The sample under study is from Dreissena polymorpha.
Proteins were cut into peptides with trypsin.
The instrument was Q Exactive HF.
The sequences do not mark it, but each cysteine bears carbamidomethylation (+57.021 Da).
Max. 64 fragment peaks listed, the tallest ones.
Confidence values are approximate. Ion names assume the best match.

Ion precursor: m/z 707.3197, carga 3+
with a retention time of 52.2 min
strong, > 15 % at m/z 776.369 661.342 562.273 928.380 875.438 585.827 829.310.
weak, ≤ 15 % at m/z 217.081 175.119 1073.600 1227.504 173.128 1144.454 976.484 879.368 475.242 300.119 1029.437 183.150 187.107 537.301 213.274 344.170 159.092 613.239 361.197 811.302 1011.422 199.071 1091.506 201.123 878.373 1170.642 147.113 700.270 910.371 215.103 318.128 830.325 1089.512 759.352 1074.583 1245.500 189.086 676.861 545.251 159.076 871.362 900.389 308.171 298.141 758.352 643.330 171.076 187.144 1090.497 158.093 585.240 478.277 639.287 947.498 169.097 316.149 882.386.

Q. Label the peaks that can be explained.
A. y_1-NH3 = 158.093, b_2 = 159.076, Imm-W = 159.092, int VS-H2O = 169.097, int VT-CO = 173.128, y_1 = 175.119, int VS = 187.107, int SE-CO = 189.086, int SE-H2O = 199.071, int VT = 201.123, int VD = 215.103, int SE = 217.081, int SEV-H2O = 298.141, int TDT-H2O = 300.119, int SEV = 316.149, int TDT = 318.128, y_2-NH3 = 344.170, y_2 = 361.197, y_3 = 475.242, y_4-NH3 = 545.251, y_4 = 562.273, a_6 = 585.240, b_6 = 613.239, y_5-H2O = 643.330, y_5 = 661.342, b_7 = 700.270, y_6-H2O = 758.352, y_6-NH3 = 759.352, y_6 = 776.369, b_8-H2O = 811.302, b_8 = 829.310, b_17-H2O^2+ = 871.362, y_7 = 875.438, a_9 = 900.389, b_9-H2O = 910.371, b_9 = 928.380, y_8 = 976.484, b_10-H2O = 1011.422, b_10 = 1029.437, y_9 = 1091.506, b_11 = 1144.454, b_12-H2O = 1227.504, b_12 = 1245.500

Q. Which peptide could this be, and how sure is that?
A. GTMGEHSEVTDTVDVSNWR
Confidence: 99%